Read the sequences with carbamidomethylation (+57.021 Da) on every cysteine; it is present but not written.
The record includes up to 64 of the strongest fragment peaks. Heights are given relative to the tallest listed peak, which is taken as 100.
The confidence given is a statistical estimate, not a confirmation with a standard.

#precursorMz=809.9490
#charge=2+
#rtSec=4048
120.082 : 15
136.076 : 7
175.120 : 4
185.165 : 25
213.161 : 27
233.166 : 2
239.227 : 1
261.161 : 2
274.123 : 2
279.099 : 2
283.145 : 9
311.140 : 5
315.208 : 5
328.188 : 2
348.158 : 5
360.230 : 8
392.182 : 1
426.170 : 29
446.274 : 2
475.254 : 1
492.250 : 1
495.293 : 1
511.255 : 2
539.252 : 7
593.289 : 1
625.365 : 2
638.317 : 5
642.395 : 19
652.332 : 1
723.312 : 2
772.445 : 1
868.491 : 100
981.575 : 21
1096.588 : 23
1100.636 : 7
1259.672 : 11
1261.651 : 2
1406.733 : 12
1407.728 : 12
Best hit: VIFYDLPEPVTGLR
Estimated probability: 0.99
PTMs: none
Formula: C77H119N17O21
Calculated mass: 1617.8766 Da
Precursor mass error: +4.2 ppm
Matched intensity: 85%
Cleavages seen: 7 of 13
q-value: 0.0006
From protein: Acetyltransferase, GNAT family (BruAb1_1881, Q57AZ1)
Protein positions: 68-81
Protein's organism: Brucella abortus
Measured neutral mass: 1617.883 Da
Peptide ends: one end was not made by the enzyme
Residues the ladder does not order: V1-I2, Y4-D5, P7-E8, P9-V10, T11-L13
Assigned peaks:
- 175.120: y1
- 446.274: y4
- 642.395: y6
- 868.491: y8
- 981.575: y9
- 1259.672: y11
- 1406.733: y12
- 213.161: b2
- 360.230: b3
- 638.317: b5
- 625.365: y6-NH3
- 185.165: a2
- 233.166: int IF-CO
- 261.161: int IF
- 279.099: int YD
- 283.145: int FY-CO
- 311.140: int FY
- 392.182: int YDL
- 426.170: int FYD
- 539.252: int IFYD
- 120.082: imm F
- 136.076: imm Y
- 1407.728: y12 isotope

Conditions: Sample species: Brucella abortus. Conditions of this sample: strain: 104-M; material: cells. The protease used was trypsin. Data were collected on Q Exactive.